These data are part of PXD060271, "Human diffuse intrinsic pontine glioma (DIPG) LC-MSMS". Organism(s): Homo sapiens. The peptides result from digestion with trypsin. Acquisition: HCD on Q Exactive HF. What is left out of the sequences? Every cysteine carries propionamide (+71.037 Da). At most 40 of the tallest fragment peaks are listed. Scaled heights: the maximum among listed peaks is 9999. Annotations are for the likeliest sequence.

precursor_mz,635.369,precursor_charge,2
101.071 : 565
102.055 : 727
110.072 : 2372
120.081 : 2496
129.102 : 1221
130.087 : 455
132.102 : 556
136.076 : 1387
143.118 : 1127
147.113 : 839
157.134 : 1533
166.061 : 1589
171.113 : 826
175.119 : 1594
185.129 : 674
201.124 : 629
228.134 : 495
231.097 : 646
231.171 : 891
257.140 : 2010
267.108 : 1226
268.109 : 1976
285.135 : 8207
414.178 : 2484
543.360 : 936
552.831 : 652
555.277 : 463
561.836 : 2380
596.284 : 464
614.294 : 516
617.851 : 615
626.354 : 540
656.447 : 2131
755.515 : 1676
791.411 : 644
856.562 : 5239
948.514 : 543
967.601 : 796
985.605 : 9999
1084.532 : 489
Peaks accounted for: y1 = 175.12, y5 = 543.36, y6 = 656.45, y7 = 755.52, y8 = 856.56, y9 = 985.61, y10^2+ = 561.84, b2 = 285.14, b3 = 414.18, b5 = 614.29, y9-18 = 967.60, y10-18^2+ = 552.83, b5-18 = 596.28, a2 = 257.14, internal-IA-28 = 157.13, internal-IA = 185.13, internal-TV = 201.12, internal-ET = 231.10, internal-HE = 267.11, immonium E = 102.06, immonium H = 110.07, immonium F = 120.08
Putative peptide: FHETVIAALLR [almost certain]
Formula: C59H96N16O15; Theoretical neutral mass: 1268.7241 Da; Matched intensity: 76%; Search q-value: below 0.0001; Protein: Ran-binding protein 6 (RANBP6, O60518); Taxon: Homo sapiens; Precursor neutral mass: 1268.723 Da